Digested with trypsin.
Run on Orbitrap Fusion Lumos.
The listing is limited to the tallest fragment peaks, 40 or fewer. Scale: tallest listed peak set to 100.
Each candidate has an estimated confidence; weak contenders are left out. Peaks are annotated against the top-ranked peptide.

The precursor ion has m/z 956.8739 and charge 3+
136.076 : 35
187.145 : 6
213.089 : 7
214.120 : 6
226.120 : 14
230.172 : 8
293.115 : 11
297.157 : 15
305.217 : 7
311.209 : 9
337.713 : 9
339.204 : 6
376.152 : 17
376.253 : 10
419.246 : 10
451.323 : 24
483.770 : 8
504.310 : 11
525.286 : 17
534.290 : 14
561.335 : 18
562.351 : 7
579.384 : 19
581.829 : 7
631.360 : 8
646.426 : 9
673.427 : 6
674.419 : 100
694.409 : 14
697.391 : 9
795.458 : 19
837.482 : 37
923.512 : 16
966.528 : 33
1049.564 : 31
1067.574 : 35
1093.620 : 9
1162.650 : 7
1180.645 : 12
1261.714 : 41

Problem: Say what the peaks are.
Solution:
b4	674.419
y9	1261.714
b5	837.482
Imm-Y	136.076
b7	1067.574
b6	966.528
b7-H2O	1049.564
y1	451.323
y4	795.458
y2	579.384
b3	561.335
y5	923.512
y3	694.409
int(PAG)	226.120
int(YE)	293.115
b2	504.310
b1	376.253
y7	1093.620
a4	646.426
y9^2	631.360
y2-NH3	562.351
whole tag	305.217
b8-H2O	1162.650
int(NV)	214.120
int(IPAG)	339.204

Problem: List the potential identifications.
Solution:
  [TMTpro]-AQGLYETINVTIPAGIQTDQK[TMTpro] (0.99)

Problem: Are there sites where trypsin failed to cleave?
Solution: No missed sites.

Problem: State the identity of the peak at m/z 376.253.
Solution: Peak at m/z 376.253, assigned b1: the first residue (A), charge 1+.

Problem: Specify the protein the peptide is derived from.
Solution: DnaJ homolog subfamily A member 3, mitochondrial (Dnaja3, Q99M87), residues 365 to 385.